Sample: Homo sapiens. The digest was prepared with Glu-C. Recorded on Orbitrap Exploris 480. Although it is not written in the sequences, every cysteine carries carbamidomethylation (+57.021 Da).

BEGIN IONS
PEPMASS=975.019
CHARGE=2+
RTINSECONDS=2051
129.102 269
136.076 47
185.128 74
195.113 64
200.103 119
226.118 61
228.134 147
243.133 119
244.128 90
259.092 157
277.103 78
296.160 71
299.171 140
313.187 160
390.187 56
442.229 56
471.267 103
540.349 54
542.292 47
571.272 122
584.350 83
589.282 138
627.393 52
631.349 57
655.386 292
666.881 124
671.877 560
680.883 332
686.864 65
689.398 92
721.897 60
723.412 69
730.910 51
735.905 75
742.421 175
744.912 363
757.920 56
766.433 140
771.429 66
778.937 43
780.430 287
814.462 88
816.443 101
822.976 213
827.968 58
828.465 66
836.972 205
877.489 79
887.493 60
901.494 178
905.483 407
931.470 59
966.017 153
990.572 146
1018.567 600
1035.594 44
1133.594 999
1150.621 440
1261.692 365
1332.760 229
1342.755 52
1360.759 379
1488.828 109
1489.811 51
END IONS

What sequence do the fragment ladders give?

Precursor (2+) at m/z 975.019: neutral mass 1948.023 Da.

y ladder from the C-terminus, baseline water + proton = 19.018:
y2 277.103: +258.085 = possibly E + E
y3 390.187: +113.084 = L/I
y5 589.282: +199.095 = a gap that could be A + Q
y7 816.443: +227.161 = a gap that could be K + V
y8 931.470: +115.027 = D
Last y ion to MH+: 1017.56 = residues left unassigned

The b ions, taken from the N-terminus, build up from a proton (1.007):
b2 228.134: +227.127 = a gap that could be A + R, or L/I + N, or Q + V
b4 471.267: +243.133 = a gap that could be D + K, or R + S
b5 584.350: +113.083 = L/I
b6 655.386: +71.036 = A
b7 742.421: +87.035 = S
b8 905.483: +163.062 = Y
b9 1018.567: +113.084 = L/I
b10 1133.594: +115.027 = D
b11 1261.692: +128.098 = K
b12 1360.759: +99.067 = V
b13 1488.828: +128.069 = Q

Across the two ladders, b 1488.828 to the complement of y 390.187: 71.02 = A

That gives [gap 227.127][gap 243.133]LASYLDKVQAL[gap 258.085]; these steps do not settle the rest. Mass does not tell L from I, so L stands for either.

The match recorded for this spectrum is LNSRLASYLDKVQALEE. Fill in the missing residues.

Gap 227.127 -> LN (227.127)
Gap 243.133 -> SR (243.133)
Gap 258.085 -> EE (258.085)
Peptide mass: 1948.027 Da (calculated).

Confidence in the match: secure, 99%
Identified fragments:
136.076	imm Y
185.128	internal LA
200.103	internal QA
228.134	b2
243.133	internal LE
244.128	internal DK
259.092	y2-H2O
277.103	y2
299.171	internal VQA
313.187	internal QAL
390.187	y3
442.229	internal QALE
471.267	b4
571.272	y5-H2O
584.350	b5
589.282	y5
627.393	a6
631.349	b11++
655.386	b6
671.877	b12-H2O++
680.883	b12++
735.905	b13-H2O++
742.421	b7
744.912	b13++
771.429	b14-H2O++
780.430	b14++
816.443	y7
827.968	b15-H2O++
828.465	b15-NH3++
836.972	b15++
877.489	a8
901.494	b16++
905.483	b8
931.470	y8
966.017	parent-H2O++
990.572	a9
1018.567	b9
1133.594	b10
1261.692	b11
1332.760	a12
1342.755	b12-H2O
1360.759	b12
1488.828	b13